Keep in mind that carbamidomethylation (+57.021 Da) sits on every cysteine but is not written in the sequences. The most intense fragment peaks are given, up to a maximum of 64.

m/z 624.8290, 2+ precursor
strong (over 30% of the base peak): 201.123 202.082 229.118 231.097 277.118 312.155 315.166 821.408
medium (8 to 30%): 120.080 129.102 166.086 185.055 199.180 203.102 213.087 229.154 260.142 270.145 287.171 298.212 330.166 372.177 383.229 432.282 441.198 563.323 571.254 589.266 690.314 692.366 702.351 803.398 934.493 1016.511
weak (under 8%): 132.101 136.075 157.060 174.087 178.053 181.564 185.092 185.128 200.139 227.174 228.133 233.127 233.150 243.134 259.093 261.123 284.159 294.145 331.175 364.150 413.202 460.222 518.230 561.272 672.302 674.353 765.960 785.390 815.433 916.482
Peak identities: 132.101 = y1 +L, 233.150 = y2 +T, 432.282 = y4 +KA, 563.323 = y5 +M, 692.366 = y6 +E, 821.408 = y7 +E, 934.493 = y8 +L, 202.082 = b2 +SN, 315.166 = b3 +L, 1016.511 = b9, 674.353 = y6-H2O, 803.398 = y7-H2O, 916.482 = y8-H2O, 185.055 = b2-NH3, 174.087 = a2, 287.171 = a3, 372.177 = internal LEE, 460.222 = internal EMKA, 518.230 = internal EEMK
Top hit: SNLLEEMKATL (99%)
Modified residues: none
Formula: C53H93N13O19S
Calculated mass: 1247.6431 Da
Mass error: +0.2 ppm
Intensity explained: 39%
Cleavages seen: 8 of 10
Source protein: AP-3 complex subunit delta-1 (AP3D1, O14617)
Location: 1140-1150
Organism: Homo sapiens

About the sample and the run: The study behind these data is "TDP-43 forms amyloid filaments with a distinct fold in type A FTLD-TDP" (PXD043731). Origin (species): Homo sapiens. Protease: chymotrypsin. Mass spectrometer Orbitrap Eclipse, fragmentation HCD.